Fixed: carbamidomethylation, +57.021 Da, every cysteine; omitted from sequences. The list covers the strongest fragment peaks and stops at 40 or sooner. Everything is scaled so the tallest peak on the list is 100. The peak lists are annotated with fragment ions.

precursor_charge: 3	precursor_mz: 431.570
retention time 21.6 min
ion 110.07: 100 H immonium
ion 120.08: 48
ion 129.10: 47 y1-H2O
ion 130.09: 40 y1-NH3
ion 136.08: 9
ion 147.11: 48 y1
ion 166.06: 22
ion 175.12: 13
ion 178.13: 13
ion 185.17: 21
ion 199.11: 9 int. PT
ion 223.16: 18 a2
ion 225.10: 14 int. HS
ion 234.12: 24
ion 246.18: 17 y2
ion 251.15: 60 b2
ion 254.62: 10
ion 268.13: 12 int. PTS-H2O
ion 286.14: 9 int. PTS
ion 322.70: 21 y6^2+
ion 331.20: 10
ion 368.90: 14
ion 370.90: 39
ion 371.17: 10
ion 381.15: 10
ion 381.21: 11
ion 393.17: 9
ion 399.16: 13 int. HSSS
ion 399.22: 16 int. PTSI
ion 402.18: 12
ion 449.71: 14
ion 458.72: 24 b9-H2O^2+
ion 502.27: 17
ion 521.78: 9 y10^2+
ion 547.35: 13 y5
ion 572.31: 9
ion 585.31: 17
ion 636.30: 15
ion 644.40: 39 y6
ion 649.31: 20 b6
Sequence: LHSSSHPTSIVK 90%
Elemental formula: C56H93N17O18 | Calculated mass: 1291.6884 Da | Explained intensity: 60% | From protein: Ubiquitin carboxyl-terminal hydrolase 33 (USP33, Q8TEY7) | Protein's organism: Homo sapiens | Stretches of unproven order: L1-H2, S3-H6, T8-I10

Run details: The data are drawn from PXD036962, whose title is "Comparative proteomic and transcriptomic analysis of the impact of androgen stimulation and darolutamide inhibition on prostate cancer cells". Species sampled: Homo sapiens. Sample details: strain: VCaP; material: prostate cancer cell line. Proteins were subjected to digestion with trypsin. These are HCD spectra acquired on Q Exactive Plus.